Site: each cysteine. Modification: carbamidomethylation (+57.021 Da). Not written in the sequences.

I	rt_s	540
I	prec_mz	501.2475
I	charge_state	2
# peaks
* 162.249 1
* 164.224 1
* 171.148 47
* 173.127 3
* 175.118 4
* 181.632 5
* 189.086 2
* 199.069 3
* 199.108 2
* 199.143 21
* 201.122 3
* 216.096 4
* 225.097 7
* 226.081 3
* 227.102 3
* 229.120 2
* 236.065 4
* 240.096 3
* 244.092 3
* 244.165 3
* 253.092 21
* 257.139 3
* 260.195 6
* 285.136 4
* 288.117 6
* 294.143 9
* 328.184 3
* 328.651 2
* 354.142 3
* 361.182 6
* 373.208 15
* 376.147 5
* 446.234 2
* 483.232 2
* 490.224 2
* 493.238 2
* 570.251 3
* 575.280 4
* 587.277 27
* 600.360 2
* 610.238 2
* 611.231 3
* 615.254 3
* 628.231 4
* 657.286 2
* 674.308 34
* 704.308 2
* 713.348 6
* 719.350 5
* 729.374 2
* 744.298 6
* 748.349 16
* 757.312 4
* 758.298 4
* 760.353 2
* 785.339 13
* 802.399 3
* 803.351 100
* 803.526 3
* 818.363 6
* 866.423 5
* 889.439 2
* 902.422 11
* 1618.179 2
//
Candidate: VVESPEGER
Posterior probability: 99%
Mods: none | Elemental formula: C41H68N12O17 | Calculated monoisotopic mass: 1000.4825 Da | Matched intensity: 61% | Backbone bonds with an ion: 7 of 8 | Neutral mass: 1000.480 Da | Residues the ladder does not order: G7-E8
Ions assigned: {"171.148": "a2", "175.118": "y1", "199.108": "int. PE-CO", "199.143": "b2", "201.122": "int. VE-CO", "227.102": "int. PE", "229.120": "int. VE", "285.136": "y5-H2O²⁺", "294.143": "y5²⁺", "328.184": "b3", "328.651": "y6-H2O²⁺", "361.182": "y3", "490.224": "y4", "570.251": "y5-NH3", "587.277": "y5", "657.286": "y6-NH3", "674.308": "y6", "785.339": "y7-H2O", "803.351": "y7", "902.422": "y8"}

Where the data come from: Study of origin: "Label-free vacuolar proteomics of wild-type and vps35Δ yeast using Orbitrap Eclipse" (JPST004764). The sample was taken from Saccharomyces cerevisiae. Sample details: strain: BY4741; material: isolated vacuoles; genotype: vps35 deletion; time: stationary phase. Protein digestion was performed with trypsin. The peptide ions were fragmented by HCD; the mass spectrometer was Orbitrap Eclipse.